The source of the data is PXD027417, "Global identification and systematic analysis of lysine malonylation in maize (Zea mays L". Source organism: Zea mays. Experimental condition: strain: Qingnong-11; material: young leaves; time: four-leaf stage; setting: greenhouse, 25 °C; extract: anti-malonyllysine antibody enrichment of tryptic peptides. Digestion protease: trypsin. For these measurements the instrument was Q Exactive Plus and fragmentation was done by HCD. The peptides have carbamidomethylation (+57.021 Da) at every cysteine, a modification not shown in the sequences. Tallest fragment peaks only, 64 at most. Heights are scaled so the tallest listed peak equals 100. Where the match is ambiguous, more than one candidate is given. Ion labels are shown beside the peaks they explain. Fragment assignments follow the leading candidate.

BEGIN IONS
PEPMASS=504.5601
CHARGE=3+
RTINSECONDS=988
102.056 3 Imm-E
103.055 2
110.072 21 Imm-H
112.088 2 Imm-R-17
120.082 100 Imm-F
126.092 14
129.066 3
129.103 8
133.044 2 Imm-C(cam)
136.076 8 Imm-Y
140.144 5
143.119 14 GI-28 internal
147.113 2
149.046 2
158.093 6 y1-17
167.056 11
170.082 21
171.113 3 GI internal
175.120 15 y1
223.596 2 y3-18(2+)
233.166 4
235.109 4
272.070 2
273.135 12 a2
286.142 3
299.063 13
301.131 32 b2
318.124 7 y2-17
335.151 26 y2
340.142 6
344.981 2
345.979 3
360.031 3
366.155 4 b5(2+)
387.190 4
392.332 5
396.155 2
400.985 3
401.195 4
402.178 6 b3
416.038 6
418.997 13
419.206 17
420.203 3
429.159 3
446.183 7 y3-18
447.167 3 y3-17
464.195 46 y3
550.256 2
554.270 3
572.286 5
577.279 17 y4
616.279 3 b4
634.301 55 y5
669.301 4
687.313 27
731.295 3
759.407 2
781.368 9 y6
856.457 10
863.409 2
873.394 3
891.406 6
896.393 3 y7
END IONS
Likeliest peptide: HYTK[Malonyl]DFGIECR, probability 0.99
Molecular formula: C65H94N18O22S
Precursor error: +4.9 ppm
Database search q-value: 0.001
Measured neutral mass: 1510.658 Da